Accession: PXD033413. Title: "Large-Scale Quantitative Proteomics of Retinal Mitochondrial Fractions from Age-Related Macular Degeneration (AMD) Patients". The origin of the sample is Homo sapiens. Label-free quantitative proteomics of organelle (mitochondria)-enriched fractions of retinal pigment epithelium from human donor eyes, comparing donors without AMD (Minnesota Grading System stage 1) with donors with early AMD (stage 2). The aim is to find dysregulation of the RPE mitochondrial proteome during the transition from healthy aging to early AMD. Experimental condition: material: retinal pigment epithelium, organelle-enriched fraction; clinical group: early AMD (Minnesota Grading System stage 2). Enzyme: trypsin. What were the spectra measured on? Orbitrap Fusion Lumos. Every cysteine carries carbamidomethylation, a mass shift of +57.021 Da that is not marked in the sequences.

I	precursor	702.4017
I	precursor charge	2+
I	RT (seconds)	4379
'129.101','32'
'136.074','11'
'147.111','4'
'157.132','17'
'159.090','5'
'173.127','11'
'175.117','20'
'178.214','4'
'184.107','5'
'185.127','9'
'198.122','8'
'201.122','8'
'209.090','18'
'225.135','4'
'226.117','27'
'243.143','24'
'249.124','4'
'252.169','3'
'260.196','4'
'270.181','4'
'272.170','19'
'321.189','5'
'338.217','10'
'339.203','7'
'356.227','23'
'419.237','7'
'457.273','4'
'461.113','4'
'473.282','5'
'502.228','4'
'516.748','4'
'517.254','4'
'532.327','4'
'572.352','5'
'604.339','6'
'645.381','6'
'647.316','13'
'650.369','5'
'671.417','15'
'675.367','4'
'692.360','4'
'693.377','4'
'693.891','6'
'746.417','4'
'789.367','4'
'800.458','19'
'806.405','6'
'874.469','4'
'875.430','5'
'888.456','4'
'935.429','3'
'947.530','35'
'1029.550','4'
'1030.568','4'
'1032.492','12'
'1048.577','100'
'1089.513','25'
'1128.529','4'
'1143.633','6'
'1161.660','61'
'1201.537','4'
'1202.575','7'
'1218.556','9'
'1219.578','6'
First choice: NKLTFEVVNLAR
ID confidence: 99%
PTMs: none; Elemental formula: C63H106N18O18; Calculated monoisotopic mass: 1402.7932 Da; Mass error: -3.1 ppm; Intensity explained: 58%; Bond coverage: 9 of 11; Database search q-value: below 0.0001; From protein: Inositol 1,4,5-trisphosphate-gated calcium channel ITPR1 (ITPR1, Q14643); Residues: 861-872; Measured neutral mass: 1402.789 Da; Order not fixed by the main ion series: N9-A11
Peak labels: internal-LA-CO 157.132 | y1 175.117 | internal-LA 185.127 | b2-H2O 225.135 | b2-NH3 226.117 | b2 243.143 | internal-TF 249.124 | b3-H2O 338.217 | b3-NH3 339.203 | b3 356.227 | b4 457.273 | y4 473.282 | y5 572.352 | b5 604.339 | y11²⁺ 645.381 | y6 671.417 | parent-NH3²⁺ 693.891 | y7 800.458 | y8 947.530 | y9-H2O 1030.568 | y9 1048.577 | y10-H2O 1143.633 | y10 1161.660